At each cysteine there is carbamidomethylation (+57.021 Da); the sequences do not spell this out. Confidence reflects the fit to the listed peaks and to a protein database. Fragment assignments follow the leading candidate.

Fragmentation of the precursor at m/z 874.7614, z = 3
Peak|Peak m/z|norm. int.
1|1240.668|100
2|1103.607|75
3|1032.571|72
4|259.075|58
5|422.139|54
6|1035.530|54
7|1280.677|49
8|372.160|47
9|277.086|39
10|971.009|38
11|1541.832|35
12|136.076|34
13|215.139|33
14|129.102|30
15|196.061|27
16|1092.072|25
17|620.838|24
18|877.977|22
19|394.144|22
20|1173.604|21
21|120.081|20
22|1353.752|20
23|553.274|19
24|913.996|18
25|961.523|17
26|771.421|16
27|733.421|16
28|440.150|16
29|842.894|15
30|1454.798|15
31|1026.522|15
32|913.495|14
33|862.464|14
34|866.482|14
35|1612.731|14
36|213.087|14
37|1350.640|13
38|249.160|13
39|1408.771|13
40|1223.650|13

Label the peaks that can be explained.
[(733.42, "y7"), (862.46, "y8"), (1032.57, "y10"), (1103.61, "y11"), (1240.67, "y12"), (620.84, "y12^2"), (1353.75, "y13"), (1454.80, "y14"), (1541.83, "y15"), (771.42, "y15^2"), (877.98, "y17^2"), (913.50, "y18^2"), (971.01, "y19^2"), (1035.53, "y20^2"), (1092.07, "y21^2"), (1173.60, "y22^2"), (277.09, "b2"), (440.15, "b3"), (1223.65, "y12-NH3"), (1026.52, "y20-H2O^2"), (213.09, "b2-CH4SO"), (259.08, "b2-H2O"), (422.14, "b3-H2O"), (215.14, "TI internal"), (136.08, "imm Y"), (914.00, "y18^2 iso1")]

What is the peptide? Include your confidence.
EM[+15.9949]YLEDANVSTIHAGLETGIISSR
Confidence: very strong